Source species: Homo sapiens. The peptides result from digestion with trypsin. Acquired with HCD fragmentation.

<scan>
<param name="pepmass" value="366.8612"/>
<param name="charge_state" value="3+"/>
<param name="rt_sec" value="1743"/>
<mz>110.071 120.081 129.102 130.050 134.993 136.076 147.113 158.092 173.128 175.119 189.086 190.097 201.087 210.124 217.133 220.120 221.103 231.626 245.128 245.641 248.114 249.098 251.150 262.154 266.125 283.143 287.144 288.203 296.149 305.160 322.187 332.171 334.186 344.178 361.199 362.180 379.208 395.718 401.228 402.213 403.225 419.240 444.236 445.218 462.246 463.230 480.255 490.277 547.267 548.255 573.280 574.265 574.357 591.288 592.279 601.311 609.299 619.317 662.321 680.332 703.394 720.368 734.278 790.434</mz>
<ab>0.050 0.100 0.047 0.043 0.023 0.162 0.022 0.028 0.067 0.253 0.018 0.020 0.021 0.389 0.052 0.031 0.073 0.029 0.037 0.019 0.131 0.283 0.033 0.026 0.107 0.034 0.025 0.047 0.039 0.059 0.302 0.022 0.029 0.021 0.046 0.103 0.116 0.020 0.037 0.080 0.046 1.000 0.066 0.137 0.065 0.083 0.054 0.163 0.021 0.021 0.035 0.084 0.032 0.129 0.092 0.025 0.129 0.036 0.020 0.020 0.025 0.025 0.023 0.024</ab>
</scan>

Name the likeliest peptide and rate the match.
QHITEAPFR - 99%

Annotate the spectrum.
419.240,y3
210.124,y3^2+
322.187,y2
249.098,b2-NH3
175.119,y1
490.277,y4
248.114,b2-H2O
591.288,b5-H2O
609.299,b5
379.208,b3
266.125,b2
362.180,b3-NH3
120.081,imm. F
463.230,b4-NH3
402.213,y3-NH3
462.246,b4-H2O
305.160,y2-NH3
480.255,b4
217.133,int(PF-CO)
110.071,imm. H
361.199,b3-H2O
296.149,b5-H2O^2+
401.228,y3-H2O
245.128,int(PF)
619.317,y5
251.150,int(HI)
231.626,b4-H2O^2+
158.092,y1-NH3
601.311,y5-H2O
720.368,y6
201.087,int(EA)
680.332,b6
662.321,b6-H2O
245.641,y4^2+

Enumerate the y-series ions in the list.
y1, y2, y3, y4, y5 and y6.

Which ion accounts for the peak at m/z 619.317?
The peak at m/z 619.317 comes from y5, that is, the last 5 residues (EAPFR), charge 1+.